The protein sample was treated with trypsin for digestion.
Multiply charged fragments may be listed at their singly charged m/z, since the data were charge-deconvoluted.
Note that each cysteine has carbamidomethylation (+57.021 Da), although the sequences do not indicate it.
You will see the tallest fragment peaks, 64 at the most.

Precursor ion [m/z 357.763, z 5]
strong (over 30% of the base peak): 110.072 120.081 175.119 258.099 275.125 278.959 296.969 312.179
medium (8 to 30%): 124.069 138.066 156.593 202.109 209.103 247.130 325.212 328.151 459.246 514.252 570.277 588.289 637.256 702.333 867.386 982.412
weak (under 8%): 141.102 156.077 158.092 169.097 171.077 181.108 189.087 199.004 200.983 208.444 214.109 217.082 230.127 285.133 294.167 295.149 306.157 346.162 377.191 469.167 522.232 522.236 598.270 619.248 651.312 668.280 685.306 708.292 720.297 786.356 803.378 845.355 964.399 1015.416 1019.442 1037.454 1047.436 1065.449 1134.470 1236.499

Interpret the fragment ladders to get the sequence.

Converting the precursor at m/z 357.763 (5+) to neutral mass gives 1783.779 Da.

y ions read from the C-terminal end; the starting point is water plus a proton (19.018):
y1 175.119: +156.101 = R
y2 312.179: +137.060 = H
y3 459.246: +147.067 = F
y4 588.289: +129.043 = E
y5 702.333: +114.044 = N
y6 803.378: +101.045 = T
Step from the final y ion to the whole peptide (MH+): 981.41 = an unresolved gap

From the N-terminus, the b series, with one proton (1.007) as its origin:
b2 275.125: +274.118 = a mass that would fit H + H
b3 346.162: +71.037 = A
b5 514.252: +168.090 = possibly A + P
b6 651.312: +137.060 = H
b8 867.386: +216.074 = possibly D + T, or E + S
b9 982.412: +115.026 = D

Together the steps give [gap 274.118]A[gap 168.090]H[gap 216.074]DTNEFHR, with each open stretch written as its mass.

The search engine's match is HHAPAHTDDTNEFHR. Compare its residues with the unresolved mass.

- HH: calculated 274.118, observed 274.118
- PA: calculated 168.090, observed 168.090
- TD: calculated 216.075, observed 216.074
Calculated mass 1783.777 Da; observed 1783.779 Da.

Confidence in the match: 99%
Assignments: y1 175.12 | y2 312.18 | y2++ 156.59 | y3 459.25 | y3++ 230.13 | y4 588.29 | y5 702.33 | y6 803.38 | b2 275.13 | b2++ 138.07 | b3 346.16 | b5 514.25 | b6 651.31 | b8 867.39 | b9 982.41 | y1-NH3 158.09 | y2-H2O 294.17 | y2-NH3 295.15 | y4-H2O 570.28 | y5-NH3 685.31 | y6-NH3 786.36 | y8-H2O 1015.42 | b3-H2O 328.15 | b9-H2O 964.40 | b10-H2O 1065.45 | a2 247.13 | int(AP-CO) 141.10 | int(AP) 169.10 | int(HA-CO) 181.11 | int(TD-CO) 189.09 | int(HA) 209.10 | int(TD) 217.08 | int(FH) 285.13 | int(HAP) 306.16 | int(HAPA) 377.19 | int(HTDD) 469.17 | int(PAHTD) 522.23 | int(PAHTDD) 637.26 | immonium H 110.07 | immonium F 120.08